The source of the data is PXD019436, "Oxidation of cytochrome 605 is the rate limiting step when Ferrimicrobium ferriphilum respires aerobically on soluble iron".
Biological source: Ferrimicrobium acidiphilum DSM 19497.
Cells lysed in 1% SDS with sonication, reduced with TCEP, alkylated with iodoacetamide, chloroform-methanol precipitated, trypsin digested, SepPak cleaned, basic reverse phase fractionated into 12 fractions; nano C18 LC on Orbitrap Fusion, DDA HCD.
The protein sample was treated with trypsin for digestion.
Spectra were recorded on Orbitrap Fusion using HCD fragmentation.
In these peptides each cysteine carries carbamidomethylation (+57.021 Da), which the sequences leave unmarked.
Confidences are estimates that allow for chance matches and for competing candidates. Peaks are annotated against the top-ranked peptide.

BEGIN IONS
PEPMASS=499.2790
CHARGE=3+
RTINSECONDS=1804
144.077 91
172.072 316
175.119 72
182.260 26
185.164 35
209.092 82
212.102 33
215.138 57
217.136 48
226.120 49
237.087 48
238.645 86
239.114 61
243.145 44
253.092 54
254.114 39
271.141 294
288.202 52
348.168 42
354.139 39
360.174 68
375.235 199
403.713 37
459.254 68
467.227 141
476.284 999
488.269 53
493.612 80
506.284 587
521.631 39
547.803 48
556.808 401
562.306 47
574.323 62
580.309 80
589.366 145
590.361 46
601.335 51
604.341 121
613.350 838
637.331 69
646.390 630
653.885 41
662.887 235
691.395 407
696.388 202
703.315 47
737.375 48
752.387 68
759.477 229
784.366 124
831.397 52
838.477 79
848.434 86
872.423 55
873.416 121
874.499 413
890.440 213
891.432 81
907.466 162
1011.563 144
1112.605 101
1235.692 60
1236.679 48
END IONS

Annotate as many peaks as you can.
476.28 = y4, 613.35 = y11^2+, 646.39 = y6, 506.28 = y9^2+, 874.50 = y8, 691.40 = y13^2+, 556.81 = y10^2+, 172.07 = b2, 271.14 = b3, 662.89 = y12^2+, 759.48 = y7, 890.44 = b9-NH3, 375.24 = y3, 907.47 = b9, 589.37 = y5, 1011.56 = y9, 467.23 = internal-LTHD, 604.34 = y11-H2O^2+, 1112.61 = y10, 144.08 = a2, 238.65 = y4^2+, 175.12 = y1, 360.17 = b7-H2O^2+, 459.25 = y4-NH3, 239.11 = internal-TH, 215.14 = internal-LT, 253.09 = internal-HD, 288.20 = y2, 547.80 = y10-H2O^2+, 243.15 = a3, 653.89 = y12-H2O^2+, 254.11 = b3-NH3, 354.14 = internal-THD

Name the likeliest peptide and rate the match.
{"NGVLTHDLGITSLR": "confident, 99%"}

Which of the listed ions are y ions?
y1, y2, y3, y4, y5, y6, y7, y8, y9, y10, y11, y12 and y13.

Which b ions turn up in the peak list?
b2, b3 and b9.

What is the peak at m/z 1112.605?
m/z 1112.605 = y10; the last 10 residues (THDLGITSLR), charge 1+.